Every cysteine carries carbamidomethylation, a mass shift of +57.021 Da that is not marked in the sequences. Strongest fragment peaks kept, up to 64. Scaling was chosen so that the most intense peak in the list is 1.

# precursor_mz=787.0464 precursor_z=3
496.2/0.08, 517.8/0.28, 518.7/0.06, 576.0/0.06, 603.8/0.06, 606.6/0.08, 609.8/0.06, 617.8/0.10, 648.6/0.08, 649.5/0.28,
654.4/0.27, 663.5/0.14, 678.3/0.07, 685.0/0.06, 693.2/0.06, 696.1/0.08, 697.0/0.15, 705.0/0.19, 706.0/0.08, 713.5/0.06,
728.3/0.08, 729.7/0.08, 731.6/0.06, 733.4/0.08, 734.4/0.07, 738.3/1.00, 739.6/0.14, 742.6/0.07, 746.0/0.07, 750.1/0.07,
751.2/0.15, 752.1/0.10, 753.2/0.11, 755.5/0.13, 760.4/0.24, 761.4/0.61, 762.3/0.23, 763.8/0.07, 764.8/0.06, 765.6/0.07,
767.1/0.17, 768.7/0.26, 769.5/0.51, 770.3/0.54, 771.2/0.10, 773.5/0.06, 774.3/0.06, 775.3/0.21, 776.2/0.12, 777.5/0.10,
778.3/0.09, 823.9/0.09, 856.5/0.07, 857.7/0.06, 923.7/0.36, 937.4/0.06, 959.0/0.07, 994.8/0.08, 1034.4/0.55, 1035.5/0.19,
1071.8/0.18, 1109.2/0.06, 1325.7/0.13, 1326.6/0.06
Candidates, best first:
- AATQDILTTHCIPSAMSDDLKA (0.99)
Modified residues: only the fixed ones
Molecular formula: C98H163N27O36S2
Calculated monoisotopic mass: 2358.1195 Da
Backbone bonds with an ion: 9 of 21
Neutral mass: 2358.117 Da
Peak labels: y(9) = 937.4; y(10) = 1034.4; y(14)²⁺ = 773.5; y(15)²⁺ = 823.9; y(18)²⁺ = 994.8; y(20)²⁺ = 1109.2; b(7) = 713.5; b(12) = 1325.7; b(14)²⁺ = 755.5; b(16)²⁺ = 856.5; b(20)²⁺ = 1071.8; y(7)-H2O = 761.4; y(10)²⁺ or b(10)-H2O²⁺ = 517.8; y(12)²⁺ or b(12)-H2O²⁺ = 654.4; b(12)²⁺ or y(18)³⁺ = 663.5; y(7)-H2O iso1 = 762.3; y(10) iso1 = 1035.5; b(12) iso1 = 1326.6

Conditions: Proteolytic enzyme: trypsin. Peptide fragmentation: CID. Fragment masses are of low resolution, good to about 0.5 m/z.